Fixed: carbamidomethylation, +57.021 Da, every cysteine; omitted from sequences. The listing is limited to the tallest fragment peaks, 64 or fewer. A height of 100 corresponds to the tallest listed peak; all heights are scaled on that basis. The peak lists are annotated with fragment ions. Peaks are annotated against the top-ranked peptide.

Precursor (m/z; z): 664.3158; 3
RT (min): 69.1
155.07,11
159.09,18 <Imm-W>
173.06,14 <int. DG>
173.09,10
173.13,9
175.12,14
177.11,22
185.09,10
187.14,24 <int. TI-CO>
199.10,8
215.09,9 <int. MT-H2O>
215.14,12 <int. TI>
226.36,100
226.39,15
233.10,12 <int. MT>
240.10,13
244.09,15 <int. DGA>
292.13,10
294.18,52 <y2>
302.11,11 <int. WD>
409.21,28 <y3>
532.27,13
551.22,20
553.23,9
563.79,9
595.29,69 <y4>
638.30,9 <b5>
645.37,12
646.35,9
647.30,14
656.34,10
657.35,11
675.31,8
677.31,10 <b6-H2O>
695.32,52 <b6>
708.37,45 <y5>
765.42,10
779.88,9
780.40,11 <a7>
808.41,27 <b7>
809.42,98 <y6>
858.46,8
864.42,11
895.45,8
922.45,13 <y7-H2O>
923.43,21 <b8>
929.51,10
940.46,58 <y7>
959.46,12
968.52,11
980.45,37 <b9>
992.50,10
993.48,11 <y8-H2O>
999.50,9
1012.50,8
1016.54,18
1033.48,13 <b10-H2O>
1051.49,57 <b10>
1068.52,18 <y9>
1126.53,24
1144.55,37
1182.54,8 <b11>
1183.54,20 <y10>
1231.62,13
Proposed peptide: KFCTTGIDGAMTIWDFK, firm
Mods: only the fixed ones
Calculated monoisotopic mass: 1989.9329 Da
Explained intensity: 59%
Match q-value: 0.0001
Source protein: Actin-related protein 2/3 complex subunit 1A (ARPC1A, Q92747)
Position in protein: 342-358
Species: Homo sapiens
Precursor neutral mass: 1989.926 Da

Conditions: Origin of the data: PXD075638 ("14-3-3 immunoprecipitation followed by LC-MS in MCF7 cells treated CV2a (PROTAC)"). Origin (species): Homo sapiens. Sample details: strain: MCF7; material: cells; extract: pan-14-3-3 immunoprecipitation. Cleavage enzyme: trypsin. Recorded with HCD fragmentation (instrument: Orbitrap Exploris 480).